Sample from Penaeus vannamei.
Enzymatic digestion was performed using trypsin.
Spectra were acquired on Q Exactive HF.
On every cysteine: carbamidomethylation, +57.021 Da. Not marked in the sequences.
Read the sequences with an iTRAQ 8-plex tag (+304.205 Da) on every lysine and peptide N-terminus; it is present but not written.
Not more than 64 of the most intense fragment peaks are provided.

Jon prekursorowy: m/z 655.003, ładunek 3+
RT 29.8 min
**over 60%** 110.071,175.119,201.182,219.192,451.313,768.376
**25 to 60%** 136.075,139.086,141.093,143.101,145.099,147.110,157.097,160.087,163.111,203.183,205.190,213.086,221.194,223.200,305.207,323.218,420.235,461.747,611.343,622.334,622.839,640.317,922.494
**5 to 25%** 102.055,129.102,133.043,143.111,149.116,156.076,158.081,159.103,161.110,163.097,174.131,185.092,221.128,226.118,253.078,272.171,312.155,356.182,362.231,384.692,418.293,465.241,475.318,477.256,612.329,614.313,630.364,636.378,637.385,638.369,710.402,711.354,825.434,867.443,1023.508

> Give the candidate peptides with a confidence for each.
DGYAGVSSPDVCK - 0.99

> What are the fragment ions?
451.313: y1, 768.376: b5, 611.343: y2, 305.207: whole tag, 461.747: y5^2+, 640.317: b3, 136.075: immonium Y, 420.235: b1, 922.494: y5, 867.443: b6, 711.354: b4, 825.434: y4, 477.256: b2, 612.329: a3